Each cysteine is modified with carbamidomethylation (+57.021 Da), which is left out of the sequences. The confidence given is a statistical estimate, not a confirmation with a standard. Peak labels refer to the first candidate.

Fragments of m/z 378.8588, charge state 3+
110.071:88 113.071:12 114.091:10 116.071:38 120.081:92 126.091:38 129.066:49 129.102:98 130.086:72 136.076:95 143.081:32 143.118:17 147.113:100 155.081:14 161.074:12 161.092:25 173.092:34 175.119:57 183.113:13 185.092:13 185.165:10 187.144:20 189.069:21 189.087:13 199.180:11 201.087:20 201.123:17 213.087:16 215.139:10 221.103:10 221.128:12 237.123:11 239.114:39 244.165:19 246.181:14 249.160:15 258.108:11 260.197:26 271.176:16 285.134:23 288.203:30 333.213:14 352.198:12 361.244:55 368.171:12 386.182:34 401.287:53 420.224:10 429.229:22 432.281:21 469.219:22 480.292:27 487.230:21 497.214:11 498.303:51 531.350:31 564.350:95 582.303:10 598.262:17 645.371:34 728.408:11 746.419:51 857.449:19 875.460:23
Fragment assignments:
147.113 y1
260.197 y2
361.244 y3
498.303 y4
645.371 y5
746.419 y6
875.460 y7
189.069 b2
129.102 y1-H2O
130.086 y1-NH3
480.292 y4-H2O
728.408 y6-H2O
857.449 y7-H2O
429.229 y7-H2O 2+
161.074 a2
258.108 int GAE
352.198 int HTL
368.171 int TFH-H2O
386.182 int TFH
487.230 int TFHT
110.071 immonium H
120.081 immonium F
Best hit: MGAETFHTLK [confident, 99%]
Calculated mass: 1133.5539 Da
Share of listed intensity explained: 46%
Bonds covered: 8 of 9
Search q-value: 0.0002
Precursor neutral mass: 1133.555 Da

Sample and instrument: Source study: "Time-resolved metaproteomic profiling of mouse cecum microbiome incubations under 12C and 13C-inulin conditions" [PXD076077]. Protease: trypsin. Fragment spectra were generated by HCD and measured on Orbitrap Fusion.